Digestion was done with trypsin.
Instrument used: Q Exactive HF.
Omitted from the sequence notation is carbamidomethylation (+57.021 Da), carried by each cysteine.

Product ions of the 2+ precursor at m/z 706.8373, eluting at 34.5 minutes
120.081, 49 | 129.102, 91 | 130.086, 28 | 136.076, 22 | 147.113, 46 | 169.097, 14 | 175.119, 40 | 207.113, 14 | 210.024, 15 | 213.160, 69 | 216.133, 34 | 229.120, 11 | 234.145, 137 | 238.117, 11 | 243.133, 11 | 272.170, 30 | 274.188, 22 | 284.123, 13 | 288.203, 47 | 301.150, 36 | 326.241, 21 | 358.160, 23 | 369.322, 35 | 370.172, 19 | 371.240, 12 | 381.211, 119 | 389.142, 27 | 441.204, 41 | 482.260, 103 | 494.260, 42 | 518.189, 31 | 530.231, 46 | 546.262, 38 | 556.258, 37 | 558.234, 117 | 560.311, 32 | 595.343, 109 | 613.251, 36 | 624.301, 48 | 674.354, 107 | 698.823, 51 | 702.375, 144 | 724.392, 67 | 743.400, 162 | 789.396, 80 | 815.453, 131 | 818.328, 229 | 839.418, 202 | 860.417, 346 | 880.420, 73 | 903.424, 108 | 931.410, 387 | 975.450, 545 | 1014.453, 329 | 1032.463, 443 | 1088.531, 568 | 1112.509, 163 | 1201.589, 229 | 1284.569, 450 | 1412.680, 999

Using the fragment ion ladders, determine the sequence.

Taking the precursor at m/z 706.8373 with its charge of 2+, we get a neutral mass of 1411.660 Da.

Stepping through the y ions from the C-terminus, beginning from water plus a proton (19.018):
y1 147.113: +128.095 = K
y2 234.145: +87.032 = S
y3 381.211: +147.066 = F
y4 482.260: +101.049 = T
y5 595.343: +113.083 = L/I
y6 724.392: +129.049 = E
y7 839.418: +115.026 = D
y 1284.569: +445.151 = an open gap
Subtracting the last y ion from MH+: 128.10 = K

From a start of one proton (1.007), the b ions read from the N-terminal end:
b 301.150: +300.143 = an open gap
b 818.328: +517.178 = an open gap
b 931.410: +113.082 = L/I
b 1032.463: +101.053 = T
How far from the last b ion to MH+ minus water? 362.19 = an open gap

Joining the ladders at b 301.150 and y 1284.569: 172.04 = perhaps D + G (order unknown)
Joining the ladders at b 301.150 and y 839.418: 273.11 = perhaps C(+57.02) + L/I, or S + W (order unknown)

Combined: K[172.04][273.11]DELTFSK. These steps give only the mass of each gap. Each L may be isoleucine.

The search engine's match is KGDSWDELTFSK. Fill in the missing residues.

172.04 Da is GD, whose residues add up to 172.048.
273.11 Da is SW, whose residues add up to 273.111.
Whole peptide: calculated 1411.662 Da, measured 1411.660.

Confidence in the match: 0.99
Marked peaks: imm(F) 120.08, y(1)-H2O 129.10, y(1)-NH3 130.09, y(1) 147.11, b(2)-NH3 169.10, y(2)-H2O 216.13, y(2) 234.15, int EL 243.13, b(3)-NH3 284.12, b(3) 301.15, int DEL 358.16, b(4)-H2O 370.17, y(3) 381.21, int DSW 389.14, y(4) 482.26, int SWDE 518.19, b(5)-H2O 556.26, y(5) 595.34, y(6) 724.39, b(7) 818.33, y(7) 839.42, a(8) 903.42, b(8) 931.41, b(9)-H2O 1014.45, b(9) 1032.46, y(9) 1112.51, y(11) 1284.57